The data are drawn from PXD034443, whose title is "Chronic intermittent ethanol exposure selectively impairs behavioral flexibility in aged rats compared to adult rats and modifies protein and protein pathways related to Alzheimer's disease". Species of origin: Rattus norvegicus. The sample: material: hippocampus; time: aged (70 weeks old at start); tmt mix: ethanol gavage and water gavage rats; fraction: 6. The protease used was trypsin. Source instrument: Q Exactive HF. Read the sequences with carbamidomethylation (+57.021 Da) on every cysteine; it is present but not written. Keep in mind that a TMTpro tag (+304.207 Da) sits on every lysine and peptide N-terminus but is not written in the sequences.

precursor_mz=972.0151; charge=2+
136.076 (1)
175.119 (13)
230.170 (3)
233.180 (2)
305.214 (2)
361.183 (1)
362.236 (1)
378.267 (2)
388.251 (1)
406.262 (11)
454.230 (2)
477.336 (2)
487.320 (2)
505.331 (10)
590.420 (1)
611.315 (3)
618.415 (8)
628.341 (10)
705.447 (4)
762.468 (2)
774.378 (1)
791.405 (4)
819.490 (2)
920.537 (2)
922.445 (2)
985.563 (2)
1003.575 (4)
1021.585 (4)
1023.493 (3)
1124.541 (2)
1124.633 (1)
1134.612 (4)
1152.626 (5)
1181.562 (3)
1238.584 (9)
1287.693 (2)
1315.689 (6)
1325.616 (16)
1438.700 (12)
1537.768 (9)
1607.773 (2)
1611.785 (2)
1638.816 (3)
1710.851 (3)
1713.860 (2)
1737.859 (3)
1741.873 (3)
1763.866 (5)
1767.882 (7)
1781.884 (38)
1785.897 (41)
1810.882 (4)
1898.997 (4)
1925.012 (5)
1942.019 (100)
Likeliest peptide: TVLSGGTTMYPGIADR
Assignment confidence: firm, 99%
Alternative assignments: none in contention
Calculated mass: 1942.0155 Da; Explained intensity: 42%; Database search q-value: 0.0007; Peptide ends: one end was not made by the enzyme; Order not fixed by the main ion series: P11-I13, A14-D15
Peak identities: 175.119 y1+, 361.183 y3+, 628.341 y6+, 791.405 y7+, 922.445 y8+, 1023.493 y9+, 1124.541 y10+, 1181.562 y11+, 1238.584 y12+, 1325.616 y13+, 1438.700 y14+, 1537.768 y15+, 406.262 b1+, 505.331 b2+, 618.415 b3+, 705.447 b4+, 762.468 b5+, 819.490 b6+, 920.537 b7+, 1021.585 b8+, 1152.626 b9+, 1315.689 b10+, 611.315 y6-NH3+, 774.378 y7-NH3+, 487.320 b2-H2O+, 1003.575 b8-H2O+, 1134.612 b9-H2O+, 378.267 a1+, 477.336 a2+, 590.420 a3+, 1124.633 a9+, 1287.693 a10+, 454.230 int(PGIAD), 136.076 Y immonium, 305.214 tag ion